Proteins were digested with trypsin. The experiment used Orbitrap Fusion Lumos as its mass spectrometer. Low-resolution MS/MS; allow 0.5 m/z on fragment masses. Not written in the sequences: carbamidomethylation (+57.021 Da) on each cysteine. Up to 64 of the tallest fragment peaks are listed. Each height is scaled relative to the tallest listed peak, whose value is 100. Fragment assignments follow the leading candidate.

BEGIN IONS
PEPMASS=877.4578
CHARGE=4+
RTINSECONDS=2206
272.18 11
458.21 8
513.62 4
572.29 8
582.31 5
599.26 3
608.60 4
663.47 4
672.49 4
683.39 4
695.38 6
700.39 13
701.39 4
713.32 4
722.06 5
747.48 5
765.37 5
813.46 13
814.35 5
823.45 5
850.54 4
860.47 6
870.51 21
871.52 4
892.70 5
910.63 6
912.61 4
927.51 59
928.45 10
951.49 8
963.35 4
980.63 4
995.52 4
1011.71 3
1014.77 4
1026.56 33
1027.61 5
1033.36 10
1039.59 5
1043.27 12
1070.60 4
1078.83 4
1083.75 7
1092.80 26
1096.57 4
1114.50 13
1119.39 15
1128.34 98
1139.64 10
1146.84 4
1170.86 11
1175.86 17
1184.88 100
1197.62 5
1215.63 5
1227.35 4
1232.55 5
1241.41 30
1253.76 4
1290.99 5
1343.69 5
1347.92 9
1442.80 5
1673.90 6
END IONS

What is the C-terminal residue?
R, that is, arginine.

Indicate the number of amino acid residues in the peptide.
33 amino acid residues.

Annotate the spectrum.
272.18  y2
458.21  y4
572.29  y5
700.39  y6
813.46  y7
870.51  y8
927.51  y9
1026.56  y10
1139.64  y11
1033.36  y21^2
1146.84  y23^2
582.31  b5
695.38  b6
823.45  b7
951.49  b8
1114.50  b9
1215.63  b10
1343.69  b11
672.49  b11^2
1442.80  b12
892.70  b16^2
1014.77  b18^2
1043.27  b19^2
1092.80  b20^2
1128.34  b21^2
1184.88  b22^2
1241.41  b23^2
1347.92  b26^2
1096.57  b9-18
1197.62  b10-18
1083.75  b20-18^2
1175.86  b22-18^2
1119.39  b21-18^2 or b21-17^2
701.39  y6 iso1
814.35  y7 iso1
871.52  y8 iso1
928.45  y9 iso1
1027.61  y10 iso1

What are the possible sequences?
EVTDHIQQYTQVGGARPFGVALIVGGIQNGEPR [confident]

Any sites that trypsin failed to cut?
It has none.

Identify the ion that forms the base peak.
The peak at m/z 1184.88 is the ion b22^2, which here means the first 22 residues (EVTDHIQQYTQVGGARPFGVAL), charge 2+.